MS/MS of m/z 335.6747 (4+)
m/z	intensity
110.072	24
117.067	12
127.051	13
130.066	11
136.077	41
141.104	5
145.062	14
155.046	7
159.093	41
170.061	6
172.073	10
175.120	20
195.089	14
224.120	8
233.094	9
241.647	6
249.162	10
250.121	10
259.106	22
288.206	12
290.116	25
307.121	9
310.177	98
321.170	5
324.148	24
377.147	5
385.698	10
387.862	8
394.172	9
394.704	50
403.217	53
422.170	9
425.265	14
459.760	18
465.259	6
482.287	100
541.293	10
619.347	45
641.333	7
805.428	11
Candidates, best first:
  SGNYLWHGHLR	99%
Modifications: none | Calculated monoisotopic mass: 1338.6582 Da | Share of listed intensity explained: 83% | Bond coverage: 9 of 10 | From protein: Ribitol-5-phosphate transferase FKTN (FKTN, O75072) | Location: 180-190
Identified fragments: y4+ (482.287) | y5++ (310.177) | y6++ (403.217) | y6-NH3++ (394.704) | y5+ (619.347) | Y immonium (136.077) | W immonium (159.093) | H immonium (110.072) | int WH (324.148) | b3+ (259.106) | y1+ (175.120) | y7++ (459.760) | int HG (195.089) | y3+ (425.265) | b2+ (145.062) | b2-H2O+ (127.051) | a2+ (117.067) | y2+ (288.206) | y6+ (805.428) | int GN (172.073) | y8++ (541.293) | b4+ (422.170) | a4+ (394.172) | y4++ (241.647) | y4-NH3+ (465.259)

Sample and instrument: Organism of origin: Homo sapiens. Protein cleavage by trypsin. Ions fragmented via HCD.